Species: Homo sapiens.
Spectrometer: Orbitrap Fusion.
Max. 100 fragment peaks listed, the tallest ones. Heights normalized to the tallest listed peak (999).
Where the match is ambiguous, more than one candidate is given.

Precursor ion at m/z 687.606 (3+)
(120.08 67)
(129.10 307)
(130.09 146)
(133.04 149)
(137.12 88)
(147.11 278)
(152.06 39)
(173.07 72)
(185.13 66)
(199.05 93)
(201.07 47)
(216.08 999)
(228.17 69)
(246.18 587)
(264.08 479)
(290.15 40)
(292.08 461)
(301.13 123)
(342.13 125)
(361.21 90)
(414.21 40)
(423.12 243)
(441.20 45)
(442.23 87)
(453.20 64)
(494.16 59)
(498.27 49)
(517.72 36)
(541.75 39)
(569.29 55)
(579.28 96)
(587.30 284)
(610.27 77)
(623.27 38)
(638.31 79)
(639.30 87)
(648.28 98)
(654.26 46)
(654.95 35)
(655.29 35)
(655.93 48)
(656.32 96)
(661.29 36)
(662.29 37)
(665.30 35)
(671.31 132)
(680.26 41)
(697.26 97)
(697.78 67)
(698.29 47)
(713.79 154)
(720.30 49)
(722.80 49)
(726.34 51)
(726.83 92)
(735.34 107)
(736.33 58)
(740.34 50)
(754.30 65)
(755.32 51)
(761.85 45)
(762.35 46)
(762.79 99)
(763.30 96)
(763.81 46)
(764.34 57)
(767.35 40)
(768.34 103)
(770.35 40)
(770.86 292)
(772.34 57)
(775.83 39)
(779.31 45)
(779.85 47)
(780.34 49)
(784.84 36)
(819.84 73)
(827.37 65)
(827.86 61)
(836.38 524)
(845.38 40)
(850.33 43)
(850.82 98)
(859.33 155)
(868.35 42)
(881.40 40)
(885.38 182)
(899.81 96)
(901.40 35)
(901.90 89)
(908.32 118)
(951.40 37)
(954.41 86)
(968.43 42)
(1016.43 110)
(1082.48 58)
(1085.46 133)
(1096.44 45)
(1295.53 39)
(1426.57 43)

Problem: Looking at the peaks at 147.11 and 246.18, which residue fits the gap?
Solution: The gap is 99.07, which matches valine (V), residue mass 99.07.

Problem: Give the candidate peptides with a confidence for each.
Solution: C(cam)MMAQYNRHDS(ph)PEDVK (99%)

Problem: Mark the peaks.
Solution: [(246.18, "y2"), (836.38, "y14-H3PO4^2"), (264.08, "a2"), (292.08, "b2"), (129.10, "y1-H2O"), (770.86, "y13-H3PO4^2"), (587.30, "y5"), (147.11, "y1"), (423.12, "b3"), (885.38, "y14^2"), (859.33, "b14-H3PO4^2"), (133.04, "a1"), (130.09, "y1-NH3"), (671.31, "y11-H3PO4^2"), (342.13, "internal PED"), (908.32, "b14^2"), (735.34, "y12-H3PO4^2"), (656.32, "y6-H3PO4"), (899.81, "b14-NH3^2"), (361.21, "y3"), (901.90, "y15-H3PO4^2"), (819.84, "y13^2"), (228.17, "y2-H2O"), (754.30, "y6"), (494.16, "b4"), (569.29, "y5-H2O"), (720.30, "y11^2"), (654.26, "b10^2"), (441.20, "internal PEDV"), (654.95, "precursor-H3PO4^3"), (655.29, "precursor-H3PO4^3 M+1")]

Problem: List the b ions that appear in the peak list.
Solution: b2, b3, b4, b10 and b14.

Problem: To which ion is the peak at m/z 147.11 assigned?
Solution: m/z 147.11 corresponds to y1, i.e. the last residue (K), charge 1+.

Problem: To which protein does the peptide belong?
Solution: Stress-induced-phosphoprotein 1 (STIP1, P31948), residues 471 to 486.

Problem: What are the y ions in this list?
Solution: y1, y2, y3, y5, y6, y11, y13 and y14.